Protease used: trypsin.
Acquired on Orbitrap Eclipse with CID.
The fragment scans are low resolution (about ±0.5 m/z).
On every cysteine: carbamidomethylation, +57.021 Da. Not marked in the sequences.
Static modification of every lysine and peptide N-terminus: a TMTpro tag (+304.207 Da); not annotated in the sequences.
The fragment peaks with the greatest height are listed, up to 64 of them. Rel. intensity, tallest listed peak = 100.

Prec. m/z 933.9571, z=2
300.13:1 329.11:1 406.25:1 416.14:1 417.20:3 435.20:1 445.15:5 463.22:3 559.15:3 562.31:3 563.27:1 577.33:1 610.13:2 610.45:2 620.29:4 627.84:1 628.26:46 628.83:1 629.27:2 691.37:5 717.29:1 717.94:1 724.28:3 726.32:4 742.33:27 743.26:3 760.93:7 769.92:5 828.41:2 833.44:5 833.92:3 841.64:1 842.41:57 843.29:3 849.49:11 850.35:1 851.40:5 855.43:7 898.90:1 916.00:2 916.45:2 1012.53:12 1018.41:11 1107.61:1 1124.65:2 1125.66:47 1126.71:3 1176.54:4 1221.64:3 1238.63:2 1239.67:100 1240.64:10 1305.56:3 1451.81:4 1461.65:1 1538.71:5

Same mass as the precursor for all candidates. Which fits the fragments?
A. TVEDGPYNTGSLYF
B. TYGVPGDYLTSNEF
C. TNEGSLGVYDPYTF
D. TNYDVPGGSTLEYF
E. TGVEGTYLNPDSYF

TGVEGTYLNPDSYF, labeled E.

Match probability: 0.99
Assigned peaks:
* 406.25 = b1
* 445.15 = b2-H2O
* 463.22 = b2
* 562.31 = b3
* 563.27 = b3 iso1
* 628.26 = y5
* 691.37 = b4
* 724.28 = y6-H2O
* 742.33 = y6
* 743.26 = y6 iso1
* 849.49 = b6
* 850.35 = b6 iso1
* 855.43 = y7
* 1012.53 = b7
* 1018.41 = y8
* 1107.61 = b8-H2O
* 1125.66 = b8
* 1126.71 = b8 iso1
* 1176.54 = y10
* 1221.64 = b9-H2O
* 1239.67 = b9
* 1240.64 = b9 iso1
* 1305.56 = y11
* 1451.81 = b11
* 1538.71 = b12